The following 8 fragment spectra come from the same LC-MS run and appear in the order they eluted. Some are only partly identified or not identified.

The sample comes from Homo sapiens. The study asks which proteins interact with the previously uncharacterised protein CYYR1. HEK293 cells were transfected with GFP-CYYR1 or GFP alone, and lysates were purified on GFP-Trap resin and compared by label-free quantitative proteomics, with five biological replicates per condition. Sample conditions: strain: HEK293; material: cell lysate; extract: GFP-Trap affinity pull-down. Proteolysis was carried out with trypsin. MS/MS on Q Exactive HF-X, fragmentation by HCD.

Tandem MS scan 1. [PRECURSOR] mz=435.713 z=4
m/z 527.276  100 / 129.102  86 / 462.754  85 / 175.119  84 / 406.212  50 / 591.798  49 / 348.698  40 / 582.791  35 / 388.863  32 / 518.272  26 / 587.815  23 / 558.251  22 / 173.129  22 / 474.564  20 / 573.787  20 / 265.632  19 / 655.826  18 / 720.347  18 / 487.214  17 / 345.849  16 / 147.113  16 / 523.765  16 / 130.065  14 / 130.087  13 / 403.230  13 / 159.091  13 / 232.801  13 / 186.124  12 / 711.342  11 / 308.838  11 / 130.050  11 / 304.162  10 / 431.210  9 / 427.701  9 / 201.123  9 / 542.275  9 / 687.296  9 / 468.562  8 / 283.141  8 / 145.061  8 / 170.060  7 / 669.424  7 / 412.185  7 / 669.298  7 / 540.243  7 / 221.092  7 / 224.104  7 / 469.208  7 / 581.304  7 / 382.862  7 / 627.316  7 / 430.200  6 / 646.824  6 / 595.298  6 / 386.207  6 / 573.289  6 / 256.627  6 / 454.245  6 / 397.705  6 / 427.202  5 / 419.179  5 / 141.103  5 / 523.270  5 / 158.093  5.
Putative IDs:
1. DGKEGAEEIDRHVER - 99%
Matched intensity: 62%
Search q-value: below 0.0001
Measured neutral mass: 1738.823 Da
Order not shown by the fragments: R11-H12
Ions assigned:
a2	145.06
y1-17	158.09
y1	175.12
internal GK	186.12
y5^3	232.80
b3-18	283.14
y2	304.16
y7^3	308.84
y5^2	348.70
y3-17	386.21
y3	403.23
y6^2	406.21
b4-18	412.19
precursor-18^4	431.21
y7-17^2	454.25
y7^2	462.75
b5-18	469.21
b5	487.21
y8-18^2	518.27
y13^3	523.27
y8^2	527.28
b6-18	540.24
y14^3	542.28
b6	558.25
y9-18^2	582.79
y9^2	591.80
y10^2	627.32
y11-18^2	646.82
y11^2	655.83
b7	687.30
y12-18^2	711.34
y12^2	720.35

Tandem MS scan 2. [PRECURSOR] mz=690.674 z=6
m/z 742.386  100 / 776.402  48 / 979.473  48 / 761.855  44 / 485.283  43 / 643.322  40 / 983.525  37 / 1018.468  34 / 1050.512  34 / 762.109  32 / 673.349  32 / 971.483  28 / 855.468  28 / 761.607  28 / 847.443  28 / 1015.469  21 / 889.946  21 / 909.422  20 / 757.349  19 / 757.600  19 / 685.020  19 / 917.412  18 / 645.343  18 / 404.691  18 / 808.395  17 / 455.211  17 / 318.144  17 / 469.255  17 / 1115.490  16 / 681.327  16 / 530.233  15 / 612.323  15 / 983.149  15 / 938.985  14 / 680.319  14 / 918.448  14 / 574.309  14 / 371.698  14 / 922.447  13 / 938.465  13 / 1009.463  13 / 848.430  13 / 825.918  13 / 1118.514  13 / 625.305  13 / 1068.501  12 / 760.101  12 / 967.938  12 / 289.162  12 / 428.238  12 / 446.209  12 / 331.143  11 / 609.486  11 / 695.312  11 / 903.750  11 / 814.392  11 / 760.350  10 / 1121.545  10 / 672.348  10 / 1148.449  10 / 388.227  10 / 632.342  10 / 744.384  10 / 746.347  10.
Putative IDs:
1. HYQTLVIQLPGYPQHQTVTTTEITHHGTCQDVNHNK - 90%
Matched intensity: 32%
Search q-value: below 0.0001
Measured neutral mass: 4138.000 Da
Order not shown by the fragments: H1-T4, L9-Y12, P13-Q16, T17-V18, T21-T24, G27-K36
Ions assigned:
internal PGY	318.14
b6^2	371.70
b7^2	428.24
b4	530.23
b5-18	625.31
b5	643.32
y12^2	695.31
b6	742.39
b7	855.47
y24^3	909.42
y16^2	917.41
y17^2	967.94
b8	983.53
y18-18^2	1009.46
y18^2	1018.47
y10	1115.49
y20^2	1118.51
Likely also present: GMAAAGNYAWVNR, 2+, precursor 690.83. Ions: y2 289.16, b4 331.14, y3 388.23, y4 574.31, y5 645.34, y7 922.45, y8 979.47, y9 1050.51, y10 1121.55

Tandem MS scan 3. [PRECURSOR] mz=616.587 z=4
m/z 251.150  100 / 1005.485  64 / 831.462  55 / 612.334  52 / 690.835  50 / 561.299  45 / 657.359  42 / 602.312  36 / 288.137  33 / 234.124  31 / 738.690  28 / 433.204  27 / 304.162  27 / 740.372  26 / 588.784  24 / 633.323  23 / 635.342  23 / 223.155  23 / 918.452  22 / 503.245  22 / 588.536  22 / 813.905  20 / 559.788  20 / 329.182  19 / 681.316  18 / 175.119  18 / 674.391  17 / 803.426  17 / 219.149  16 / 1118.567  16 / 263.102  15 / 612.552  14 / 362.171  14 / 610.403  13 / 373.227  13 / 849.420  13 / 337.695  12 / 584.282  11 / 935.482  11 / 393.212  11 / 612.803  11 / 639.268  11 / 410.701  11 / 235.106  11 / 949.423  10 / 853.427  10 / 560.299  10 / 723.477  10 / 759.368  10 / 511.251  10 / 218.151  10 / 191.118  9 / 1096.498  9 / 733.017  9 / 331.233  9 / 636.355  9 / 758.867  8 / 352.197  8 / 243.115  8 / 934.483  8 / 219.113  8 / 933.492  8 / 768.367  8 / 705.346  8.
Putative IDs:
1. KSPLALLAQTCSQIGKPDPPPSSK - 60%
Measured neutral mass: 2462.319 Da
Ions assigned:
b6	610.40
y6	612.33
b7	723.48
y18-18^2	918.45
y9-18	934.48
y9-17	935.48

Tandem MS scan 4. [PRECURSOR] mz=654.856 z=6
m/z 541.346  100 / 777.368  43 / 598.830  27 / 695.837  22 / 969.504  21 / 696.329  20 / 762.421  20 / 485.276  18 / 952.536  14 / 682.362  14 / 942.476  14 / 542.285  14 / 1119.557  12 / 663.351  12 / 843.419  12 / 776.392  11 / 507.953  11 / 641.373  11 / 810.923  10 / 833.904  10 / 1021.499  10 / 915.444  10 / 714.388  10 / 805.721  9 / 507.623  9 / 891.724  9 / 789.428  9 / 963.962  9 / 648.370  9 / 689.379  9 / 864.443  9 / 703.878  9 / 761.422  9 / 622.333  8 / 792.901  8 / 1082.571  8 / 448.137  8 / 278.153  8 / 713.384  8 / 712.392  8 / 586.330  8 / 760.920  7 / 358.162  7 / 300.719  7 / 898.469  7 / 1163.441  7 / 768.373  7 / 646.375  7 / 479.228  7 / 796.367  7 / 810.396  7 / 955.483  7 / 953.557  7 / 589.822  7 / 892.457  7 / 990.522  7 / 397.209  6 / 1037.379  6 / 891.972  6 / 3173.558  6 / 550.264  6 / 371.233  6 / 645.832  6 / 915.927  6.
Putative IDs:
1. IFTPLLHQIELEKPKPIPYIYGSRGPTEADELMK - 60%
Measured neutral mass: 3923.092 Da
Ions assigned:
y2	278.15
y13^2	695.84
y14-18^2	768.37
y14^2	777.37
y15^2	833.90
y16^2	915.44
y17^2	963.96

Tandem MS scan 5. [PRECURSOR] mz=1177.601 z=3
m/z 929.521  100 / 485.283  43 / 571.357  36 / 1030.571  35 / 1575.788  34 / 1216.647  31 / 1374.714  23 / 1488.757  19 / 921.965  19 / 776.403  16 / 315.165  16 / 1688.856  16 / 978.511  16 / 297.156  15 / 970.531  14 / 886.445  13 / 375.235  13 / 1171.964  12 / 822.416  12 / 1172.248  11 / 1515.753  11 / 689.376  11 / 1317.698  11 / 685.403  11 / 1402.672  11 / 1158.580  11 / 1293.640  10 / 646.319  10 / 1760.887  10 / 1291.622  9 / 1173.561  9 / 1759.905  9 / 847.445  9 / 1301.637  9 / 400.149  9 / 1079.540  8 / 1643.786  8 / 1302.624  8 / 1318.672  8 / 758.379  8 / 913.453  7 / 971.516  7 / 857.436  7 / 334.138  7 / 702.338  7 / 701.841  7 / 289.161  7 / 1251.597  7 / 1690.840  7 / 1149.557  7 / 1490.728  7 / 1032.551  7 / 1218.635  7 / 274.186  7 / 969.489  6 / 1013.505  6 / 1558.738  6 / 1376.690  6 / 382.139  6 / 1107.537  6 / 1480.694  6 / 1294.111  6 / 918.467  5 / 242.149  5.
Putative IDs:
1. VDKDRSGVISDTELQQALSNGTWTPFNPVTVR - 99%
Matched intensity: 67%
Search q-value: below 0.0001
Measured neutral mass: 3529.781 Da
Order not shown by the fragments: V1-G7, S10-E13, P25-F26, P28-V29, V31-R32
Ions assigned:
internal LQ	242.15
y2	274.19
internal LSN-18	297.16
internal LSN	315.17
y3	375.24
y5	571.36
y6	685.40
b13^2	701.84
b13^2 iso1	702.34
b7	758.38
b15^2	822.42
b8	857.44
b16^2	886.45
b17-17^2	913.45
b17^2	921.97
y8	929.52
b18-18^2	969.49
b9	970.53
b18^2	978.51
b19-17^2	1013.51
y9	1030.57
b21^2	1107.54
b22-17^2	1149.56
y10	1216.65
b24^2	1301.64
y11	1317.70
y12	1374.71
b13	1402.67
b27^2	1480.69
y13	1488.76
b14	1515.75
y14-17	1558.74
y14	1575.79
y15	1688.86
y16	1759.91

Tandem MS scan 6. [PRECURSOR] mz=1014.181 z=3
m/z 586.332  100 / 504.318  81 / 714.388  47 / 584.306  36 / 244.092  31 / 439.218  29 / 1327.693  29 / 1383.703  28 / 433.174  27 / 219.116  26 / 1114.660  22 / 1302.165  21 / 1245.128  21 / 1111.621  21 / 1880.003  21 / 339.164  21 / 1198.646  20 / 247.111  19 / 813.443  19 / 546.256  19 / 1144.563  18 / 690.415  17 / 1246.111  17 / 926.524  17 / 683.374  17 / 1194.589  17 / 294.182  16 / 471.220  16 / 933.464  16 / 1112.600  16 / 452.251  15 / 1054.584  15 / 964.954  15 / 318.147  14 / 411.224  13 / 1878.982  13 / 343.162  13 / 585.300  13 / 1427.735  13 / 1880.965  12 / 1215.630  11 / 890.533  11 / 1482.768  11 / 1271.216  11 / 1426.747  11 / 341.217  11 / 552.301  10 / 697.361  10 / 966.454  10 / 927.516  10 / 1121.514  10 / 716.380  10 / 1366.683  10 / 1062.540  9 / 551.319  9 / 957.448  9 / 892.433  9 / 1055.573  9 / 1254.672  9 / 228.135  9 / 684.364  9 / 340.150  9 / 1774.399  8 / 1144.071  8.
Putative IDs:
1. [Gln->pyro-Glu]-QDIVLTTYNILTHDYGTKGDSPLHSIR - 90%
Matched intensity: 13%
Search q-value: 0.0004
Measured neutral mass: 3039.521 Da
Order not shown by the fragments: Q1-I3, N9-L11, T12-T17, K18-R27
Ions assigned:
b3	340.15
a4	411.22
b4	439.22
b5	552.30
y16^2	892.43
b17^2	966.45
y19^2	1062.54
y20^2	1144.07
y20^2 iso1	1144.56
y21^2	1194.59
y22^2	1245.13

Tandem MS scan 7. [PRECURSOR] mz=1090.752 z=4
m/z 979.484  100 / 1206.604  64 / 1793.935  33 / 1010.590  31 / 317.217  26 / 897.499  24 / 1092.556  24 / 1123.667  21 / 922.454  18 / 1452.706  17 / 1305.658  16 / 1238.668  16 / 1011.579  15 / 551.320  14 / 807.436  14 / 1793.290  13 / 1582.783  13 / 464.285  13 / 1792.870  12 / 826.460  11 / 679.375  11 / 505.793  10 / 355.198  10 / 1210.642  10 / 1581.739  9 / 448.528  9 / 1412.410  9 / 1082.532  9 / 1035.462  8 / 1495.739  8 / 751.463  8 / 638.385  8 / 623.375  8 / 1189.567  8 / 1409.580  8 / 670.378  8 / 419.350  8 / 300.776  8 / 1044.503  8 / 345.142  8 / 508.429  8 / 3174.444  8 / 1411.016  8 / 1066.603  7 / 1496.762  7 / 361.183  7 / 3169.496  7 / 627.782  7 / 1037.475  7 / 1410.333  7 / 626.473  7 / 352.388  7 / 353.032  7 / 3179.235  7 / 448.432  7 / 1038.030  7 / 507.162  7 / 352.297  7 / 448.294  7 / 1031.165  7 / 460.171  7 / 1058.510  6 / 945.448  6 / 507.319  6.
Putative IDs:
1. TASIKPEVALLDTQDM[Oxidation]ENMSDDDGWEFVNLGDQQSFGIK - 50%
2. TASIKPEVALLDTQDMENM[Oxidation]SDDDGWEFVNLGDQQSFGIK - 40%
The site of the modification is ambiguous.
Measured neutral mass: 4358.979 Da
Ions assigned (first sequence):
y3	317.22
internal DTQ	345.14
b4-18	355.20
internal FVN	361.18
y4	464.29
b10^2	505.79
y5	551.32
internal PEVALL	623.38
b13^2	670.38
y6	679.38
y7	807.44
b8	826.46
b9	897.50
y8	922.45
y9	979.48
b10	1010.59
y10	1092.56
b11	1123.67
y11-17	1189.57
y11	1206.60
y12	1305.66

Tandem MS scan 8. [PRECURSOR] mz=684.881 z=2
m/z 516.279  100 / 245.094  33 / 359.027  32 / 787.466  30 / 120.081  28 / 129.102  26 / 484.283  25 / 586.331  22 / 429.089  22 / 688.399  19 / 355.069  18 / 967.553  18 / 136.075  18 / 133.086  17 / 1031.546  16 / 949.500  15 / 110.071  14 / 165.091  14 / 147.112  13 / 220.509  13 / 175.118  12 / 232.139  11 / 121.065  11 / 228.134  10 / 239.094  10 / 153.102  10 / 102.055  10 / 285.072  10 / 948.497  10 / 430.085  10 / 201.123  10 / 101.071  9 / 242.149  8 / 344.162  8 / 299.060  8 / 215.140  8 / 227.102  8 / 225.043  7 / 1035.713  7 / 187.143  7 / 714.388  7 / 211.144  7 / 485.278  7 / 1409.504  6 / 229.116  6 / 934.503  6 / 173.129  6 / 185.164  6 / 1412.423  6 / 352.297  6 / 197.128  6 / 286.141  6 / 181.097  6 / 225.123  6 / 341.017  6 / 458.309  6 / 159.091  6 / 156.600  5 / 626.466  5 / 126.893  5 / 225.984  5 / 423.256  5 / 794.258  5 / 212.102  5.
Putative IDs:
1. [Gln->pyro-Glu]-QIIPM[Oxidation]VTELIGR - 99%
Matched intensity: 35%
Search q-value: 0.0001
Measured neutral mass: 1367.747 Da
Order not shown by the fragments: Q1-I2, T7-E8
Ions assigned:
imm(Q)	101.07
imm(E)	102.06
y1	175.12
a2	197.13
b2	225.12
y2	232.14
internal PM[Oxidation]V	344.16
y4	458.31
y9-64^2	484.28
y9^2	516.28
y6	688.40
y7	787.47
y8	934.50
y9-64	967.55
y9	1031.55